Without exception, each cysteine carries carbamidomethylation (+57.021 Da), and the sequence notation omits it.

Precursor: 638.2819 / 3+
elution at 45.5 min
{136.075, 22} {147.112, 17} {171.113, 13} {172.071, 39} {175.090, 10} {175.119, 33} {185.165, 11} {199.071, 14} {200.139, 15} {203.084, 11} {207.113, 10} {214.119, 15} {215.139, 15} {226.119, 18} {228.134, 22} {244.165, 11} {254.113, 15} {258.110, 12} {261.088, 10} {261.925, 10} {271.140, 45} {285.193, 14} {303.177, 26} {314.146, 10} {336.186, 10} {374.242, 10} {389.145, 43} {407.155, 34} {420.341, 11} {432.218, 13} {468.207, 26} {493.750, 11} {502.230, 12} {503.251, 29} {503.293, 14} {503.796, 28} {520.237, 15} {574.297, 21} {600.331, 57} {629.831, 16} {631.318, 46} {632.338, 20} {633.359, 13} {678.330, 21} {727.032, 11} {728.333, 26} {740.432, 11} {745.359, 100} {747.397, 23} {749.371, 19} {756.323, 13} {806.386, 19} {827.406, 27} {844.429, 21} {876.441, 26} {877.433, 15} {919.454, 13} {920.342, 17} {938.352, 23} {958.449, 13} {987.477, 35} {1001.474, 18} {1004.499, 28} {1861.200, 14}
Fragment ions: 175.119 y1+, 303.177 y2+, 432.218 y3+, 503.251 y4+, 574.297 y5+, 631.318 y6+, 745.359 y7+, 844.429 y8+, 203.084 b2+, 938.352 b9+, 728.333 y7-NH3+, 827.406 y8-NH3+, 958.449 y9-NH3+, 920.342 b9-H2O+, 175.090 a2+, 271.140 internal VNG, 314.146 internal NGAA
Match: MAGTMETSEMVNGAAEQR
How sure: 99%
Formula: C74H125N23O30S3; Calculated monoisotopic mass: 1911.8125 Da; Mass error: +5.9 ppm; Matched intensity: 35%; Bonds covered: 10 of 17; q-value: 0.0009; Protein match: Spectrin beta chain, non-erythrocytic 1 (Sptbn1, Q62261); Protein's organism: Mus musculus; Measured neutral mass: 1911.824 Da; Stretches of unproven order: M1-A2, G3-E9

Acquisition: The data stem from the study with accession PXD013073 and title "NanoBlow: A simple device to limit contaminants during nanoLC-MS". Organism: Mus musculus. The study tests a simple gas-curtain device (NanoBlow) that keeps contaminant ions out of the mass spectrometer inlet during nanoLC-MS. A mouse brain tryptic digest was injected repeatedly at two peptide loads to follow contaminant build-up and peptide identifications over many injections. Sample details: material: brain tryptic digest; dose: 100 ng peptide injected. Digestion of the proteins employed trypsin. Precursors were fragmented using HCD; instrument: Q Exactive.